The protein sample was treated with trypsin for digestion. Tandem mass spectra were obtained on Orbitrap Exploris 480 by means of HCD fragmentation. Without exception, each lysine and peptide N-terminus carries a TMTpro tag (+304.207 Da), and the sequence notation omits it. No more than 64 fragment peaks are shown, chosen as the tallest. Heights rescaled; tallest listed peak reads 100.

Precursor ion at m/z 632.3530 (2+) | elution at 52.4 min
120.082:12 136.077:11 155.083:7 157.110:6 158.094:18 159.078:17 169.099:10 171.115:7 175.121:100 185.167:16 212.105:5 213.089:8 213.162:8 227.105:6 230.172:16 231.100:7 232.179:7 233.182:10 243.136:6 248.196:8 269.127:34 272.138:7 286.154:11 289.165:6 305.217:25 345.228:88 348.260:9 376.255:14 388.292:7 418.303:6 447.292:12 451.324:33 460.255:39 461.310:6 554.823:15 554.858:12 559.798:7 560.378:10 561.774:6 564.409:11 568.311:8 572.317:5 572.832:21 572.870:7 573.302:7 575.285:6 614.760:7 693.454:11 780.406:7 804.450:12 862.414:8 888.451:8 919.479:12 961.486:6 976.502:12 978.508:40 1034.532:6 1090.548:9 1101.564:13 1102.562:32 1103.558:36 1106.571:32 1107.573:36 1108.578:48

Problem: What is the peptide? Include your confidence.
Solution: AALEDDGLR [secure, 99%]

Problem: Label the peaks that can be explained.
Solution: y1 = 175.121, y3 = 345.228, y4 = 460.255, y5 = 575.285, y8 = 888.451, b1 = 376.255, b2 = 447.292, b3 = 560.378, b5 = 804.450, b6 = 919.479, b7 = 976.502, y1-H2O = 157.110, y1-NH3 = 158.094, a1 = 348.260, cleaved tag = 305.217

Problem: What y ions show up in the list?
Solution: y1, y3, y4, y5 and y8.

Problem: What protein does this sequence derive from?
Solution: Isoform 4 of cAMP-dependent protein kinase catalytic subunit beta (Prkacb, P68181-4), residues 43 to 51.